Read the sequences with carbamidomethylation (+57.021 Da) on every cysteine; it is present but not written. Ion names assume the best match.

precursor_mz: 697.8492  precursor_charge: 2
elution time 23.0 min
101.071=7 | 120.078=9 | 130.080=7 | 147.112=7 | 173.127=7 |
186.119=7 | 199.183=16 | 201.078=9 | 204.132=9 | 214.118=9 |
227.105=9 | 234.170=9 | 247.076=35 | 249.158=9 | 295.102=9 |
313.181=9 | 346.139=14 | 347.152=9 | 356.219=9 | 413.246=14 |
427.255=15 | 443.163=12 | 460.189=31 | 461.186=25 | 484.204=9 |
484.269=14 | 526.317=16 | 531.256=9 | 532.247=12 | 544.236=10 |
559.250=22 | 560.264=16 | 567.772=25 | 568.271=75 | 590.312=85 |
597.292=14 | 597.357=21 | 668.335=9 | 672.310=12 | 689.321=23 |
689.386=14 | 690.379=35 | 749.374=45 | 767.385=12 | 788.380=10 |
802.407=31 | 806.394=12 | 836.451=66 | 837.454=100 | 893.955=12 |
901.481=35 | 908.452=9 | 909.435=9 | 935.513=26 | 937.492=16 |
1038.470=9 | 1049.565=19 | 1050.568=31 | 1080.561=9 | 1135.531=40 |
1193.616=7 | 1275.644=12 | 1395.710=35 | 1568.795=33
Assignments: 120.078 -> imm F | 147.112 -> y(1) | 204.132 -> y(2) | 247.076 -> b(2) | 346.139 -> b(3) | 347.152 -> internal TTSG | 443.163 -> b(4)-NH3 | 460.189 -> b(4) | 531.256 -> a(5) | 559.250 -> b(5) | 590.312 -> y(6) | 689.386 -> y(7) | 788.380 -> b(7)-NH3 | 836.451 -> y(8) | 935.513 -> y(9) | 1049.565 -> y(10)
Hits:
1. MDVNVFVPTTSGK, probability 90%
Mods: none; Theoretical neutral mass: 1393.6912 Da; Intensity explained: 29%; Cleavages seen: 8 of 12; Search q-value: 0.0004; Neutral mass: 1393.684 Da; Order not shown by the fragments: M1-D2, P8-S11

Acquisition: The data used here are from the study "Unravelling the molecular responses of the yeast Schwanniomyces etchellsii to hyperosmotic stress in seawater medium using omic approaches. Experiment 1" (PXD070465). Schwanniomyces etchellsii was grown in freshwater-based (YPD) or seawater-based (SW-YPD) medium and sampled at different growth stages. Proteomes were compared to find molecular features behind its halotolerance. Conditions of this sample: organism: Schwanniomyces etchellsii; strain: CECT 11406; material: yeast cells. Proteins were proteolysed with trypsin. For these measurements the instrument was TripleTOF 6600+.